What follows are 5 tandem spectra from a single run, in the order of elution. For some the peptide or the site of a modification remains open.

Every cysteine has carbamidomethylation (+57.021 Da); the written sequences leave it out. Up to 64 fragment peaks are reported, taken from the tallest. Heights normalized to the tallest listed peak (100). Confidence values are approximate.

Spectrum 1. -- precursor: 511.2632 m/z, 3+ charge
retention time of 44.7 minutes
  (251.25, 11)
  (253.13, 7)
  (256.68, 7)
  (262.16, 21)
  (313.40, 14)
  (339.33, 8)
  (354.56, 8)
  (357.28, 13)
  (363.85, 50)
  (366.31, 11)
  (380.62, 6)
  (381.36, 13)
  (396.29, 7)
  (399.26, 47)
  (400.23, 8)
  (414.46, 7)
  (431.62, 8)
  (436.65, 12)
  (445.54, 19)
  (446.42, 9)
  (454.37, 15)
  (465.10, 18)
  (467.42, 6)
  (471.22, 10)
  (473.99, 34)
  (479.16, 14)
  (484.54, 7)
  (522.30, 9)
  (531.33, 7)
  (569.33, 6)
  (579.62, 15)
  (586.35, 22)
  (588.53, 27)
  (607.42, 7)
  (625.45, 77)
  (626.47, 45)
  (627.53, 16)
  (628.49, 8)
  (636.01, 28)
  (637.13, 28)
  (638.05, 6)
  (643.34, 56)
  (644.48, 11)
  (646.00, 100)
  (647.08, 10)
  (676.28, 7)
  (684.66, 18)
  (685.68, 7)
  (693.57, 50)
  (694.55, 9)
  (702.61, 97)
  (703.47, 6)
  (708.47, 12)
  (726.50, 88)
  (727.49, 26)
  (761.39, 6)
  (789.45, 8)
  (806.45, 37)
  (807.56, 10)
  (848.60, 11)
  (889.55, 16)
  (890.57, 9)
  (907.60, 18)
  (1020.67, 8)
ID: KLN(deam)NDGYTLIHDK - 75%; or KLNN(deam)DGYTLIHDK - 25%
Too few site-determining ions to place the modification firmly.
Measured neutral mass: 1530.768 Da
Fragment ions, taking the likeliest candidate:
y4²⁺: 256.68
y2: 262.16
y5²⁺ or b6-H2O²⁺: 313.40
b3-H2O: 339.33
b3: 357.28
y6²⁺: 363.85
y3: 399.26
y3 M+1: 400.23
y7²⁺ or b8-H2O²⁺: 445.54
b8²⁺ or b4-NH3: 454.37
b4: 471.22
y8²⁺: 473.99
y9-H2O²⁺: 522.30
y9²⁺: 531.33
b5-NH3: 569.33
b5: 586.35
y10²⁺: 588.53
y5-H2O: 607.42
y5: 625.45
b11²⁺: 636.01
b6: 643.34
b6 M+1: 644.48
y11²⁺: 646.00
b12²⁺: 693.57
y12²⁺: 702.61
y6-H2O: 708.47
y6: 726.50
y6 M+1: 727.49
b7-NH3: 789.45
b7: 806.45
b7 M+1: 807.56
y7: 889.55
y7 M+1: 890.57
b8: 907.60
b9: 1020.67

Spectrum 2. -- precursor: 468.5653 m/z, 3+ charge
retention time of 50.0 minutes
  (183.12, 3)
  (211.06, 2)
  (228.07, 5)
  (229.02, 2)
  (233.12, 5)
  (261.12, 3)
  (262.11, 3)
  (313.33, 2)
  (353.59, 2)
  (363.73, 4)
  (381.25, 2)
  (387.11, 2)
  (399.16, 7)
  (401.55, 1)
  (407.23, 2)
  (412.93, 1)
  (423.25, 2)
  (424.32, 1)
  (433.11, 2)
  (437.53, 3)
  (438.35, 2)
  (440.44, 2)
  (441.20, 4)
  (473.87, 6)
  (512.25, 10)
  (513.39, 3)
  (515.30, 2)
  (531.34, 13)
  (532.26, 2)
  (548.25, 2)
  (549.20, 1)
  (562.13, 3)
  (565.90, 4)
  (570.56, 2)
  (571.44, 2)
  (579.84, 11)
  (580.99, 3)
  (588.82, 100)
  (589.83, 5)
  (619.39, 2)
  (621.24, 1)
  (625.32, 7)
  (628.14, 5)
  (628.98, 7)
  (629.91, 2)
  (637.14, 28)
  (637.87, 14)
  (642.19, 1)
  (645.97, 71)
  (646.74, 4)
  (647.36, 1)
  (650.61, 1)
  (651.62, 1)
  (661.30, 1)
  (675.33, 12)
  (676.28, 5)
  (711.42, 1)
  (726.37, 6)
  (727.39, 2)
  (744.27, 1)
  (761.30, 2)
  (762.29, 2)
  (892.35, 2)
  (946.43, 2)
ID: LNN(deam)DGYTLIHDK - 98%
Explained intensity: 69%; Measured neutral mass: 1402.674 Da
Fragment ions:
b2-NH3: 211.06
b2: 228.07
y5²⁺: 313.33
y6²⁺: 363.73
y3: 399.16
b4-NH3: 441.20
y8²⁺: 473.87
y4: 512.25
y4 M+1: 513.39
y9²⁺: 531.34
y10-H2O²⁺: 579.84
y10²⁺: 588.82
y5: 625.32
y11-H2O²⁺ or y11-NH3²⁺: 637.14
y11²⁺: 645.97
y6: 726.37
y6 M+1: 727.39
b7-H2O: 761.30
b8: 892.35
y8: 946.43

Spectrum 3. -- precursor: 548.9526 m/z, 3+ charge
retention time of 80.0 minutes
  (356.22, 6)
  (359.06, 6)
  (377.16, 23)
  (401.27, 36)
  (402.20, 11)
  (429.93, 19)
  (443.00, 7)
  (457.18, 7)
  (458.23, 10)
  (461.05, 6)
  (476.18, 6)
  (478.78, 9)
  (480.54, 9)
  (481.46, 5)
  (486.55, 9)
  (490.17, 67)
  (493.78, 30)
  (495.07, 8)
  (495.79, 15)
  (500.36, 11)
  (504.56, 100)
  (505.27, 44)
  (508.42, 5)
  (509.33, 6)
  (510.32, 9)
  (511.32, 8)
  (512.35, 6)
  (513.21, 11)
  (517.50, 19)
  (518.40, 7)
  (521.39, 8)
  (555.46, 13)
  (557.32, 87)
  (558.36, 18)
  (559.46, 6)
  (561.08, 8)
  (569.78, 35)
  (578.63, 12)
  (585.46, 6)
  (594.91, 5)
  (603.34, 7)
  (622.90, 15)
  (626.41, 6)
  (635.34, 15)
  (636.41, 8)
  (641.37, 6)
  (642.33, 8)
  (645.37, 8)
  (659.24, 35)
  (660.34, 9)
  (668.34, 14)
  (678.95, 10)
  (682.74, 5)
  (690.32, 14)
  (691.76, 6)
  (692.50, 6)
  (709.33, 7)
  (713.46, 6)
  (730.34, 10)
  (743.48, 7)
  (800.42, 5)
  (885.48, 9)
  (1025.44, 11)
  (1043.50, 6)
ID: NLQTAMAGDN(deam)AGVLLR - 95%
Explained intensity: 38%; Measured neutral mass: 1643.836 Da
Fragment ions:
b3: 356.22
y3: 401.27
y3 M+1: 402.20
y8²⁺: 429.93
b4: 457.18
y9²⁺: 458.23
y10²⁺: 493.78
y4: 500.36
b10²⁺: 509.33
b5-H2O: 510.32
y5: 557.32
y5 M+1: 558.36
y12²⁺: 594.91
b13²⁺: 622.90
b6-H2O: 641.37
b6-NH3: 642.33
y13²⁺: 645.37
b6: 659.24
b6 M+1: 660.34
y14²⁺: 709.33
b7: 730.34
y7: 743.48

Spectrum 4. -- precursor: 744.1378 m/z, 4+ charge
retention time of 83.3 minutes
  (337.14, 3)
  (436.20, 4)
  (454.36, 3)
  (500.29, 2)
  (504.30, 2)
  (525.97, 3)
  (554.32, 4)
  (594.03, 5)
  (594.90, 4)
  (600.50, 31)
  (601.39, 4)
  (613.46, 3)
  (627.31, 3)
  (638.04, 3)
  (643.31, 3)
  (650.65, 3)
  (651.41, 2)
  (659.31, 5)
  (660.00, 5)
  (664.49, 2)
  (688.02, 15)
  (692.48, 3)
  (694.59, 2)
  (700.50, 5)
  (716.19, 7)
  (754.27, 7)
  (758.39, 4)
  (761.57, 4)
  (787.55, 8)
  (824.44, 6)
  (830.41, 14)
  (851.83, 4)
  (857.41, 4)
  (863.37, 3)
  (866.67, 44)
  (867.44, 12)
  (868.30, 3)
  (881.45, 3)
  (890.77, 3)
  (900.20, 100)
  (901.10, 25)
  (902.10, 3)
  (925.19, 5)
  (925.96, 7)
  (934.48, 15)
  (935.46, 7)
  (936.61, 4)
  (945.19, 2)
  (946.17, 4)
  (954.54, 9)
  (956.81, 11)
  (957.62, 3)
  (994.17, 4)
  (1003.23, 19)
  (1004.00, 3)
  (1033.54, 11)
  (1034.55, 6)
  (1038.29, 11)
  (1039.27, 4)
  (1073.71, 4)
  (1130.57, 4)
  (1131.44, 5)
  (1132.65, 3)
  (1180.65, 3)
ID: LSN(deam)GIEVNAYIPGEGHNLQEHSIVLIR - 40%; or LSNGIEVN(deam)AYIPGEGHNLQEHSIVLIR - 15%; or LSNGIEVNAYIPGEGHNLQEHSIVLIR as its M+1 isotope - 10%; or LSNGIEVNAYIPGEGHN(deam)LQEHSIVLIR - 5%; or another sequence or form - 30%
Measured neutral mass: 2972.522 Da
Fragment ions, taking the likeliest candidate:
y4: 500.29
y16³⁺: 600.50
y5: 613.46
y6: 700.50
y22³⁺: 830.41
y16²⁺: 900.20
y26³⁺: 954.54
y17²⁺: 956.81
y18²⁺: 1038.29
y19²⁺: 1073.71
y20²⁺: 1130.57

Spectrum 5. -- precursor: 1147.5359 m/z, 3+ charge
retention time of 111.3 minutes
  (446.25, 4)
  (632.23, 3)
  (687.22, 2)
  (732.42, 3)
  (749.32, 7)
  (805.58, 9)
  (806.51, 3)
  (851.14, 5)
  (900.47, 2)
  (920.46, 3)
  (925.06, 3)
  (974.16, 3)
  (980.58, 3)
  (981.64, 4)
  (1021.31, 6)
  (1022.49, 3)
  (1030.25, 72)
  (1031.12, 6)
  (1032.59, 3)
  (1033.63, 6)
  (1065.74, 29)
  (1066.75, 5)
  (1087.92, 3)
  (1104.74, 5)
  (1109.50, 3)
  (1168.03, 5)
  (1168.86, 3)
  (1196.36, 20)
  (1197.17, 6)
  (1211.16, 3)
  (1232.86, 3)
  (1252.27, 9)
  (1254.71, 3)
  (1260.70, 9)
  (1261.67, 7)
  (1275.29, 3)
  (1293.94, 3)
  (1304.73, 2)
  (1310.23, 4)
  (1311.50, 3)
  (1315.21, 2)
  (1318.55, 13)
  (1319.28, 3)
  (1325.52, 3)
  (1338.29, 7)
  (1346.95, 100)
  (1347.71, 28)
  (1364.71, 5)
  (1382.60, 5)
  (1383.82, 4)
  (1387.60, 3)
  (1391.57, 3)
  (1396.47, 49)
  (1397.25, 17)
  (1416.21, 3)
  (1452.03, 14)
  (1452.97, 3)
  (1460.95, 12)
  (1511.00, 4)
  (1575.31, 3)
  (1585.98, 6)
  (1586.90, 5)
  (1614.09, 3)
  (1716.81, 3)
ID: SGFETQVGDEGGFAPNFN(deam)SHEQALDFLVDAIK - 65%; or SGFETQVGDEGGFAPN(deam)FNSHEQALDFLVDAIK - 20%; or SGFETQVGDEGGFAPNFNSHEQ(deam)ALDFLVDAIK - 10%
Too few site-determining ions to place the modification firmly.
Measured neutral mass: 3439.586 Da
Fragment ions, taking the likeliest candidate:
y4: 446.25
b7-NH3: 732.42
b7: 749.32
y7: 805.58
y15²⁺: 851.14
y17²⁺: 981.64
y18²⁺: 1030.25
y9: 1033.63
y19²⁺: 1065.74
y10: 1104.74
y22²⁺: 1196.36
y11: 1232.86
b24-H2O²⁺ or y23-NH3²⁺: 1252.27
y23²⁺: 1260.70
b13: 1311.50
b25²⁺ or y24²⁺: 1318.55
y25²⁺: 1346.95
b14-H2O: 1364.71
b14: 1382.60
y26²⁺: 1396.47
y27-NH3²⁺: 1452.03
y28²⁺: 1511.00
y29²⁺: 1575.31
y14: 1585.98
y14 M+1: 1586.90

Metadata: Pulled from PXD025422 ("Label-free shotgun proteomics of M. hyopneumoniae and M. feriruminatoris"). Species in the dataset: Mesomycoplasma hyopneumoniae 232 and Mycoplasma feriruminatoris. Sample conditions: strain: 232; material: cells; medium: Hayflick medium without glucose with 0.5% sodium pyruvate; time: 48 h growth. Digestion of the proteins employed trypsin. Tandem mass spectra were obtained on LTQ Orbitrap Velos by means of CID fragmentation. Expect fragment mass errors of up to 0.5 m/z.